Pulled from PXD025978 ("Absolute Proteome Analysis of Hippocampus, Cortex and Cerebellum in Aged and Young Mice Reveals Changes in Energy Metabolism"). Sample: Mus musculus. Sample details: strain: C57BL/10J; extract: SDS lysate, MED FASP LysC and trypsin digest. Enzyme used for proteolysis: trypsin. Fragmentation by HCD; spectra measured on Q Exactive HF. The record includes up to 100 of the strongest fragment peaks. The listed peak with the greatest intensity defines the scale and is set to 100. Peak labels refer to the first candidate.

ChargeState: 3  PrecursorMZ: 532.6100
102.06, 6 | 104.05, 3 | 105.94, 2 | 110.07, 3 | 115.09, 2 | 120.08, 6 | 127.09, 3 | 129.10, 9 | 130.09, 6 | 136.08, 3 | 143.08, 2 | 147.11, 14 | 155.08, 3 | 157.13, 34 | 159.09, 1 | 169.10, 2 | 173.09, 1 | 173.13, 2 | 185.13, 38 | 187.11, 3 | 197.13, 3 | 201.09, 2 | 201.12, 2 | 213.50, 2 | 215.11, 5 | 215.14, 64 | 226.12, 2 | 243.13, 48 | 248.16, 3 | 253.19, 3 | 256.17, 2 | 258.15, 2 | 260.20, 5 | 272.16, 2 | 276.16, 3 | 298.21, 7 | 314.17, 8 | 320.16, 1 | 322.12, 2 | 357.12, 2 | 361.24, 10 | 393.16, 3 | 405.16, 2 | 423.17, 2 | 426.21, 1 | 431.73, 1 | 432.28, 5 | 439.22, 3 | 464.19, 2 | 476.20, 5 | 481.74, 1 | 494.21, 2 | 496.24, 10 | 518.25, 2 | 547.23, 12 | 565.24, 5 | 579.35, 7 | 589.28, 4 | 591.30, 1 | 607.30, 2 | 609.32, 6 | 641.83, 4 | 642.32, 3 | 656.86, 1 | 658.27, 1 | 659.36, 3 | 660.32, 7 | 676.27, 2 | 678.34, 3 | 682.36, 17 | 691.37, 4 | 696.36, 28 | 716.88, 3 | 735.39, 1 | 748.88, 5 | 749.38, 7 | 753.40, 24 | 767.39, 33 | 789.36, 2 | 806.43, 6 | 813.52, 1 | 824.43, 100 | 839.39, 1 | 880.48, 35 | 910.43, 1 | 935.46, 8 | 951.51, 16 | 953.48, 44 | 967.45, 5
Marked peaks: imm. E at 102.06, imm. M at 104.05, y1-H2O at 129.10, y1-NH3 at 130.09, y1 at 147.11, a2 at 187.11, b2 at 215.11, y2 at 248.16, b3 at 314.17, y10^2 at 591.30, b11^2 at 609.32, y11^2 at 641.83, y12-H2O^2 at 682.36, y12^2 at 691.37, y13-CH4SO^2 at 716.88, y13^2 at 748.88, y13^2 M+1 at 749.38
Candidate: VDVTSRAVM[Oxidation]EIMTK
Confidence: fair
Competing matches: VDVTSRAVMEIM[Oxidation]TK [speculative]
Protein: Endophilin-A1 (Sh3gl2, Q62420); Neutral mass: 1594.808 Da
Likely interfering peptide: LALASLGYEK, charge 2, m/z 532.80; its peaks: b2 at 185.13, y2 at 276.16, b3 at 298.21, y3 at 439.22, y4 at 496.24, y6 at 696.36, y7 at 767.39, y8 at 880.48, y9 at 951.51